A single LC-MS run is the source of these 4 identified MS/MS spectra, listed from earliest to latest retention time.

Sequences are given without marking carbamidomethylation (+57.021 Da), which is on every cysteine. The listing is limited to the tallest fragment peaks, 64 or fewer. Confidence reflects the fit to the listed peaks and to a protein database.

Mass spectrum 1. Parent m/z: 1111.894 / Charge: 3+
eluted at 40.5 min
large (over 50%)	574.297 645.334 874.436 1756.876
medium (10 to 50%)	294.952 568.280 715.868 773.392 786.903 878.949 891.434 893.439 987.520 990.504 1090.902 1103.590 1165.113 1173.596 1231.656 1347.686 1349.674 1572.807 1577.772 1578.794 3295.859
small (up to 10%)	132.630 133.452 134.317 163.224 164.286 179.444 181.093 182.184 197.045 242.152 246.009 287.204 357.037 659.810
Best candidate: LPNHDTNVVIQQAM[+15.9949]PSPQSSSVITQAPSTNR
Estimated probability: 90%
Other possibilities: none in contention
Taxon: Homo sapiens
Residues the ladder does not order: L1-V8, Q12-A13, P15-S16, P17-Q18, S19-V22, P27-R31
Fragment assignments:
574.297	y5
645.334	y6
773.392	y7
874.436	y8
987.520	y9
1347.686	y13
1572.807	y15
786.903	y15^2
1756.876	y17
878.949	y17^2
891.434	b8
990.504	b9
1103.590	b10
1231.656	b11
715.868	b13^2
1577.772	b14
242.152	internal IQ

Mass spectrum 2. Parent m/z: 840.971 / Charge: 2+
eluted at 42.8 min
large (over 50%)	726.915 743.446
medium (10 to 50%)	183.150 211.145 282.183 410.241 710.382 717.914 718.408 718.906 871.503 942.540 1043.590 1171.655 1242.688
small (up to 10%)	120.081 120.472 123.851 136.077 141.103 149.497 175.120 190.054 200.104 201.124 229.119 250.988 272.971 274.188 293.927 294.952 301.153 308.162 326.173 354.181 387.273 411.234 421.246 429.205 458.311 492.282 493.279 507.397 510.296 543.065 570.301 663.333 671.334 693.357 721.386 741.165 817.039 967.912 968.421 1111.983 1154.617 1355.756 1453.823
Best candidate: EVPLAQTAQPTSAIVR
Estimated probability: 99%
Other possibilities: none in contention
Taxon: Homo sapiens
Residues the ladder does not order: E1-V2, P10-S12
Fragment assignments:
175.120	y1
274.188	y2
387.273	y3
458.311	y4
743.446	y7
871.503	y8
942.540	y9
1043.590	y10
1171.655	y11
1242.688	y12
726.915	y14^2
229.119	b2
326.173	b3
510.296	b5
1154.617	y11-17
717.914	y14-18^2
718.408	y14-17^2
308.162	b3-18
421.246	b4-18
492.282	b5-18
721.386	b7-18
201.124	a2
183.150	internal PL-28
200.104	internal AQ
211.145	internal PL
282.183	internal PLA
301.153	internal AQT
410.241	internal PLAQ
718.906	y14-17^2 iso1

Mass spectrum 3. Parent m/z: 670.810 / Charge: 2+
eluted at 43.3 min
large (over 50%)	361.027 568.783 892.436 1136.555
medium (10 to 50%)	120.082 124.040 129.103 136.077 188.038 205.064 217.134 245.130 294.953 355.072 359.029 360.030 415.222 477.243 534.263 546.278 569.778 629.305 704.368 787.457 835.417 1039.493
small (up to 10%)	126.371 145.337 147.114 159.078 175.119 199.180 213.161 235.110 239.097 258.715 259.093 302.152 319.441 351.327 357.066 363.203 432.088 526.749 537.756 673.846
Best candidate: GM[+15.9949]PFGMGLGNTSR
Estimated probability: 99%
Other possibilities: none in contention
Taxon: Homo sapiens
Residues the ladder does not order: G1-M2, G7-L8, T11-S12
Fragment assignments:
175.119	y1
363.203	y3
477.243	y4
534.263	y5
704.368	y7
835.417	y8
892.436	y9
1039.493	y10
1136.555	y11
568.783	y11^2
205.064	b2
217.134	internal PF-28
245.130	internal PF
302.152	internal PFG
120.082	Imm-F

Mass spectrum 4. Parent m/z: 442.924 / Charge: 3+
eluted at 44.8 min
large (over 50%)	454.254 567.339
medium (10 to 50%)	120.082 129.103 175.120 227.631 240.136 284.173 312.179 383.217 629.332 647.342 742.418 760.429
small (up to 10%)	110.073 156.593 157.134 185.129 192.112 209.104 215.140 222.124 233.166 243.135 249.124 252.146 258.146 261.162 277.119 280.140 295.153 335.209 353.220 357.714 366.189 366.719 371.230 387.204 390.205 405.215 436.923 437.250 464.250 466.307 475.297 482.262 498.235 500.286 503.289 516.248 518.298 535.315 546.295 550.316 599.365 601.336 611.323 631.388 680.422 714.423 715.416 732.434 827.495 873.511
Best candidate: EKLEFILAAHR
Estimated probability: 99%
Other possibilities: none in contention
Taxon: Homo sapiens
Residues the ladder does not order: none
Fragment assignments:
175.120	y1
312.179	y2
156.593	y2^2
383.217	y3
192.112	y3^2
454.254	y4
227.631	y4^2
567.339	y5
284.173	y5^2
680.422	y6
827.495	y7
535.315	y9^2
599.365	y10^2
258.146	b2
371.230	b3
647.342	b5
760.429	b6
873.511	b7
295.153	y2-17
366.189	y3-17
550.316	y5-17
240.136	b2-18
353.220	b3-18
482.262	b4-18
629.332	b5-18
742.418	b6-18
732.434	a6
436.923	precursor-18^3
157.134	internal LA-28
185.129	internal LA
209.104	internal AH
215.140	internal LE-28
233.166	internal FI-28
243.135	internal LE
249.124	internal EF-28
261.162	internal FI
277.119	internal EF
280.140	internal AAH
390.205	internal LEF
503.289	internal LEFI
518.298	internal KLEF
110.073	Imm-H
120.082	Imm-F

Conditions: The specimen is from Homo sapiens. The enzyme used for digestion was trypsin. The peptide ions were fragmented by HCD.